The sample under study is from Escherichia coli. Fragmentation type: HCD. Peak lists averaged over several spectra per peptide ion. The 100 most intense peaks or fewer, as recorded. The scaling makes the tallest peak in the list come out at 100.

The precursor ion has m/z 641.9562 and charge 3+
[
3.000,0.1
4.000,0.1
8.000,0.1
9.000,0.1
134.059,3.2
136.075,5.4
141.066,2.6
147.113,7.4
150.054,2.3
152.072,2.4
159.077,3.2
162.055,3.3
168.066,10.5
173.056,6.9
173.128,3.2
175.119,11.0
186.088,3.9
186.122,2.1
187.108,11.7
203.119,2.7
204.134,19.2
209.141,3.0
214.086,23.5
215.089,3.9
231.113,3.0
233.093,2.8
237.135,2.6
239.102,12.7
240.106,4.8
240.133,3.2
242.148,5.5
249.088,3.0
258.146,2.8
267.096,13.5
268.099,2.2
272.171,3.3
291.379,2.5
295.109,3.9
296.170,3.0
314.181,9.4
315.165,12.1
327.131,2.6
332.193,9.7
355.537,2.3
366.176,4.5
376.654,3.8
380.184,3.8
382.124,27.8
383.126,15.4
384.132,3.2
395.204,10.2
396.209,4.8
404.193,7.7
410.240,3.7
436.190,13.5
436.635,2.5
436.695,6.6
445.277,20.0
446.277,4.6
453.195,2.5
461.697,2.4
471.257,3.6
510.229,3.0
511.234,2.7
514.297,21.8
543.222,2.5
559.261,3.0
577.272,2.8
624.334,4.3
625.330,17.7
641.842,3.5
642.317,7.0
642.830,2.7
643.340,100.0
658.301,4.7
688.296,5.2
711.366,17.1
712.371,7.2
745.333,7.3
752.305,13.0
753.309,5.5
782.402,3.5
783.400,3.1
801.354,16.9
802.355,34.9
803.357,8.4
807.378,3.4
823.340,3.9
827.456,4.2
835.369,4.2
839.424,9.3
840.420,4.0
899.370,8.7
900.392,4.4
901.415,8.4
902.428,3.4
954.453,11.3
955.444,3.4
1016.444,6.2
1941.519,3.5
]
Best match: F(+15.99)MGRDEFADGASY(+15.99)LQGK, 99%
Elemental formula: C83H122N22O29S | Explained intensity: 27% | Backbone bonds with an ion: 12 of 16 | Protein match: Ketol-acid reductoisomerase (NADP(+)) (ilvC, P05793) | Stretches of unproven order: F1-M2, G3-E6
Fragment assignments:
136.075: Y immonium
147.113: y1+
186.122: y2-H2O+
187.108: y2-NH3+
204.134: y2+
295.109: b2+
314.181: y3-H2O+
315.165: y3-NH3+
332.193: y3+
376.654: b6++
380.184: internal-SY(+15.99)L
445.277: y4+
446.277: y4+ isotope
543.222: b9++
624.334: y5+
711.366: y6+
712.371: y6+ isotope
752.305: b6+
753.309: b6+ isotope
782.402: y7+
783.400: y7+ isotope
839.424: y8+
840.420: y8+ isotope
899.370: b7+
954.453: y9+
955.444: y9+ isotope